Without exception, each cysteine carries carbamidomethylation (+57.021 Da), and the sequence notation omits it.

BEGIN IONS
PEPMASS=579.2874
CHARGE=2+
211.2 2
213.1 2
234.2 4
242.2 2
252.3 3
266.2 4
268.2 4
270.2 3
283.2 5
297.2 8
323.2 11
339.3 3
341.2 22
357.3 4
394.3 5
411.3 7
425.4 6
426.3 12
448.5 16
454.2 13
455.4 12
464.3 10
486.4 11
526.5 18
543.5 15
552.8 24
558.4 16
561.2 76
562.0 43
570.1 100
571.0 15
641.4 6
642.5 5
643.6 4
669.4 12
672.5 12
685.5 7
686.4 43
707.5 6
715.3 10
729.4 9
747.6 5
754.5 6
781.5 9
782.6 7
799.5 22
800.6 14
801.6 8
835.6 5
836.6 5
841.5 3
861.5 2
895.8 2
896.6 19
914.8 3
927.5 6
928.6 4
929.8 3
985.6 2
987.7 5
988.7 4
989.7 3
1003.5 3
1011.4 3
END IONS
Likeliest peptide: ANHR[Label:13C(6)15N(4)]SQPDGR[Label:13C(6)15N(4)]
Conf.: 0.80
Could also be: TEKLNFM[Oxidation]MK [0.05]
Different peptides fit this precursor.
Precursor neutral mass: 1156.560 Da
Annotated peaks, taking the likeliest candidate: prec-H2O 2+ (570.1), b6-H2O (686.4), b5-H2O (558.4), y4 (454.2), y6 (669.4), b3 (323.2), y7 (835.6), y3 (357.3), y3-H2O (339.3), y2 (242.2)

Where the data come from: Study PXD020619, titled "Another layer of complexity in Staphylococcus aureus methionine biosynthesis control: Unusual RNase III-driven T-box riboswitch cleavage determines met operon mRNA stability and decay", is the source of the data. The sample material stems from Staphylococcus aureus subsp. aureus str. Newman. Sample details: strain: Newman; material: cells; medium: chemically defined medium without methionine; treatment: methionine addition after methionine deprivation; dose: 10 mM methionine. Digest: trypsin. The fragment scans are low resolution (about ±0.5 m/z).